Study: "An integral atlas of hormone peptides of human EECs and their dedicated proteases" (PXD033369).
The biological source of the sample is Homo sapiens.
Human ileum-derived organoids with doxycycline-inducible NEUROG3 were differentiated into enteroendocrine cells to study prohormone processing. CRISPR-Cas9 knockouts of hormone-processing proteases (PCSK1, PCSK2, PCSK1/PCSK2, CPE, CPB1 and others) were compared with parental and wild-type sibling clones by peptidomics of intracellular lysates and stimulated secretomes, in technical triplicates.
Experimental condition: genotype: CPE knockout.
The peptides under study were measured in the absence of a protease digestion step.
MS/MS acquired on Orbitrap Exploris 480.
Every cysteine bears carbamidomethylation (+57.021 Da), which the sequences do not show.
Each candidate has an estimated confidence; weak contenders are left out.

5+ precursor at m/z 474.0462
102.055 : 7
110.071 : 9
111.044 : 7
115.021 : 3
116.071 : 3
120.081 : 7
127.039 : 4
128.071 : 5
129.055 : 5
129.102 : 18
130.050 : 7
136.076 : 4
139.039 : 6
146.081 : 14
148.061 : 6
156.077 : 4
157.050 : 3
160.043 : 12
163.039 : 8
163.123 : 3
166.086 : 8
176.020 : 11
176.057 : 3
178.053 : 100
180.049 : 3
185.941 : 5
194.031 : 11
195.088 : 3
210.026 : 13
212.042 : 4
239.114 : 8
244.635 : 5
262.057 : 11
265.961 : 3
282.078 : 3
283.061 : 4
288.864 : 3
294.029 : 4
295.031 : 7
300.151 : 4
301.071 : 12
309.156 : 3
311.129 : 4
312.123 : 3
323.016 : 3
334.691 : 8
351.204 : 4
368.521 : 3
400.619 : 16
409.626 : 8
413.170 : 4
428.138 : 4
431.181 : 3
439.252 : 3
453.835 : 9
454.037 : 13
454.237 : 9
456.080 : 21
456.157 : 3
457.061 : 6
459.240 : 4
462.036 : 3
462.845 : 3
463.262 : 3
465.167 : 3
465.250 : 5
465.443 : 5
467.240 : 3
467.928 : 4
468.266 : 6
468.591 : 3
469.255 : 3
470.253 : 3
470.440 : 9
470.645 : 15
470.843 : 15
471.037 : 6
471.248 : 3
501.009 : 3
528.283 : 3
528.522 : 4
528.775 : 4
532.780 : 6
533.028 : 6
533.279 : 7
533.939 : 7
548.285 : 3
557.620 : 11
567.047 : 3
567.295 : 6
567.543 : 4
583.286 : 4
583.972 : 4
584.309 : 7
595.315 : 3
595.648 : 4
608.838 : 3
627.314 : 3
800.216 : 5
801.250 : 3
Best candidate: THKSEIAHRFKDLGEEHFKG
Reliability: 90%
Close rivals: n/a
Modifications: none
Elemental formula: C105H160N32O31
Calculated monoisotopic mass: 2365.1927 Da
Error: +0.8 ppm
Explained intensity: 23%
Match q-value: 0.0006
From protein: Albumin (ALB, P02769)
Position in protein: 26-45
Observed mass: 2365.195 Da
Order not fixed by the main ion series: K3-S4, H8-E15, F18-G20
Matched peaks:
470.645: p-NH3^5
470.843: p-NH3^5 iso1
454.037: y19^5 iso1
557.620: y14^3
110.071: imm. H
453.835: y19^5
470.440: p-H2O^5
454.237: b4
239.114: b2
533.939: y13^3
120.081: imm. F
584.309: b15^3 iso1
102.055: imm. E
244.635: y4^2
583.286: b5
300.151: y5-H2O^2
583.972: b15^3
595.648: y15^3 iso1
351.204: y3
470.253: y4-H2O
595.315: y15^3
309.156: y5^2